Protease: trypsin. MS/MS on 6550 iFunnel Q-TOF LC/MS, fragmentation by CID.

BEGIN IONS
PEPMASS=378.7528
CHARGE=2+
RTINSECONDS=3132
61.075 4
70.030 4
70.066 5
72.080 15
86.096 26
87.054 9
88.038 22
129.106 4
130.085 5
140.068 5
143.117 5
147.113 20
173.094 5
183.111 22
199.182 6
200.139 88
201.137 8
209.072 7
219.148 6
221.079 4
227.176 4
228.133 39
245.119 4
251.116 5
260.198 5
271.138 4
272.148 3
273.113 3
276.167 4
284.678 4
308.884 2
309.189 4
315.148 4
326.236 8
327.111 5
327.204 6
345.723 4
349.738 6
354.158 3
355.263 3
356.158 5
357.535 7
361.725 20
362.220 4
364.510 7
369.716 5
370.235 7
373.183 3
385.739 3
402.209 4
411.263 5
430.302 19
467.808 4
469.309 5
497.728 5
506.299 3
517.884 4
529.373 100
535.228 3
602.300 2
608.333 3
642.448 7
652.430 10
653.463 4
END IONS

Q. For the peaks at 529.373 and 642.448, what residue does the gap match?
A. Taking the difference yields 113.075, in agreement with leucine or isoleucine (L/I), residue mass 113.084.

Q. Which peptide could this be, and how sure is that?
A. NIVGILK
Assignment confidence: very likely
Next best: none

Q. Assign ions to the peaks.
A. 72.08 imm(V); 86.10 imm(L/I); 87.05 a1; 130.09 y1-NH3; 147.11 y1; 199.18 internal IL-CO; 200.14 a2; 227.18 internal IL; 228.13 b2; 260.20 y2; 309.19 b3-H2O; 327.20 b3; 370.24 parent-NH3^2; 430.30 y4; 529.37 y5; 642.45 y6

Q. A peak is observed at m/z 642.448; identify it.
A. You are looking at y6 at m/z 642.448, which corresponds to the last 6 residues (IVGILK), charge 1+.

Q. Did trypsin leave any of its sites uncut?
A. Zero.